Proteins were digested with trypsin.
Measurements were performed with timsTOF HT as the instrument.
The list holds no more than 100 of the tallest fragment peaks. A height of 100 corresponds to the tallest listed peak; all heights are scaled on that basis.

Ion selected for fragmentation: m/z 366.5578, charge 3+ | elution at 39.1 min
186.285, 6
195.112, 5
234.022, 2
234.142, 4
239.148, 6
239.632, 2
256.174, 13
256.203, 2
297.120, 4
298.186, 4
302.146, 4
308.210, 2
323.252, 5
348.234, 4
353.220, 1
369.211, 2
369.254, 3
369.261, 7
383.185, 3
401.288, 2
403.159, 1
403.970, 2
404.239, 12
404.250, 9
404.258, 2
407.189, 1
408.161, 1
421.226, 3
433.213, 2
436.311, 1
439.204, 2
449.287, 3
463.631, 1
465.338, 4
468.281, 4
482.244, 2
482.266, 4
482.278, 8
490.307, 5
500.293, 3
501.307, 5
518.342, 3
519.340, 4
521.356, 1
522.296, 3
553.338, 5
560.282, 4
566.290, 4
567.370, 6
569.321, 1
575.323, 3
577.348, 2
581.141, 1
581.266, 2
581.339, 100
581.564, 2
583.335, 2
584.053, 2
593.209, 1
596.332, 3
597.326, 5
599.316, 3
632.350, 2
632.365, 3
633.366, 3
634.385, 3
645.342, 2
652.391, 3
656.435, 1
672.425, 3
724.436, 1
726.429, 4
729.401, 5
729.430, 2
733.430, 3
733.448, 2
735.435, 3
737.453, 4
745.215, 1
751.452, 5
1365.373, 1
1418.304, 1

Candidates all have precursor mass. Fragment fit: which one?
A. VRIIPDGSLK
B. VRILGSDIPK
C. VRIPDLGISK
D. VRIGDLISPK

Option C. Matching b and y ions: 5 for A, 3 for B, 8 for C and 3 for D.

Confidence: 99%
What each peak is:
m/z 581.339: b5
m/z 256.174: b2
m/z 404.250: y4
m/z 369.261: b3
m/z 239.148: b2-NH3
m/z 751.452: b7
m/z 729.401: y7
m/z 234.142: y2
m/z 449.287: b4-NH3
m/z 632.365: y6
m/z 733.430: b7-H2O